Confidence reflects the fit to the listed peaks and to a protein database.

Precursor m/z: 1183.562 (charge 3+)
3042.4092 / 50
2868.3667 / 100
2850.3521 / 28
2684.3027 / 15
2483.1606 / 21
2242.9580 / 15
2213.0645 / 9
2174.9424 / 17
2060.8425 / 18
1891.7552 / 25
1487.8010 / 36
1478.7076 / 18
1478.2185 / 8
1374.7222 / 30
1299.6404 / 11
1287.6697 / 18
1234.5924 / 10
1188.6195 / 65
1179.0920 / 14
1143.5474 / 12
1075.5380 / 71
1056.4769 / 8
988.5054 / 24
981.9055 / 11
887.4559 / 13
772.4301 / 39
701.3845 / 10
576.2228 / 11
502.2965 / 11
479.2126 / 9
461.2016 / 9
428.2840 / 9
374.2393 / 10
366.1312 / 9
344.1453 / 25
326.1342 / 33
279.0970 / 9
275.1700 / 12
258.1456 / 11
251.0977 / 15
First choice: EVDYSSPSSLQAAFAGQDAVISVISTDAAQQVQK plus a calcium ion in place of two protons (+37.947 Da), site not determined (confidence 90%)
Peak annotations: 258.15 -> y2-NH3 | 275.17 -> y2 | 279.10 -> DY internal | 326.13 -> b3-H2O | 344.15 -> b3 | 366.13 -> DYS internal | 374.24 -> y3 | 502.30 -> y4 | 576.22 -> b5-H2O | 701.38 -> y6 | 772.43 -> y7 | 887.46 -> y8 | 988.51 -> y9 | 1075.54 -> y10 | 1188.62 -> y11 | 1287.67 -> y12 | 1374.72 -> y13 | 1478.22 -> y29^2 | 1478.71 -> y29^2 iso1 | 1487.80 -> y14 | 1891.76 -> b18 | 2174.94 -> b21 | 2684.30 -> y26 | 2850.35 -> y28-H2O | 2868.37 -> y28

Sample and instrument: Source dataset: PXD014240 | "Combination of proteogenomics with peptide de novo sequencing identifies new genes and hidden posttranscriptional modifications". The sample analysed here came from Sordaria macrospora. Experimental condition: strain: R19027 (wild type); genotype: wild type; genome: PRJNA391581; material: mycelium; time: 7 days; medium: BMM liquid medium; method: trypsin digestion, pH 8. Protease: trypsin.